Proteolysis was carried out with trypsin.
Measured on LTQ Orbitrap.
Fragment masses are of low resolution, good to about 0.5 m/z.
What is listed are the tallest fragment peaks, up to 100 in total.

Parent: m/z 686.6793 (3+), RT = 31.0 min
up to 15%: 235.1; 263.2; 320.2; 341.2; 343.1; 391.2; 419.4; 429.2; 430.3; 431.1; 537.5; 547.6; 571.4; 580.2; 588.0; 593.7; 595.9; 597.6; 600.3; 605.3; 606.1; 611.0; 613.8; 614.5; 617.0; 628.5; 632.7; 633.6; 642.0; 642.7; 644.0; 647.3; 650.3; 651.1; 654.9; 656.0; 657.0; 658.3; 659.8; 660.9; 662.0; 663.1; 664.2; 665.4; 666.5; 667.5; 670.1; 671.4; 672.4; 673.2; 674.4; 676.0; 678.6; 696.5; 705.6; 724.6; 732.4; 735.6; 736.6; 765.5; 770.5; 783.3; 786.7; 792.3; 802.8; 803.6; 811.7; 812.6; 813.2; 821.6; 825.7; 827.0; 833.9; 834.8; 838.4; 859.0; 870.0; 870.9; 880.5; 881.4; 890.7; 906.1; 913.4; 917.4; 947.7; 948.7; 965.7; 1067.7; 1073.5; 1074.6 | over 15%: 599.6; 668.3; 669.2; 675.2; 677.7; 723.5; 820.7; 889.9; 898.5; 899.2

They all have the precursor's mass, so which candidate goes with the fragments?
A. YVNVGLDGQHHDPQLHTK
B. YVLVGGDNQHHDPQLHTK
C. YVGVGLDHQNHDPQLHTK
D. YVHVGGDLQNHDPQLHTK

C, peptide YVGVGLDHQNHDPQLHTK.

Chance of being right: 99%
Peak annotations: a(2) at 235.1, b(2) at 263.2, b(3) at 320.2, y(16)^3+ at 599.6, y(17)^3+ at 632.7, b(12)^2+ at 668.3, y(11)^2+ at 677.7, y(6) at 723.5, y(6) isotope at 724.6, y(14)-H2O^2+ or y(14)-NH3^2+ at 811.7, y(14)^2+ at 820.7, y(7) at 838.4, y(16)-H2O^2+ or y(16)-NH3^2+ at 889.9, y(16)^2+ at 898.5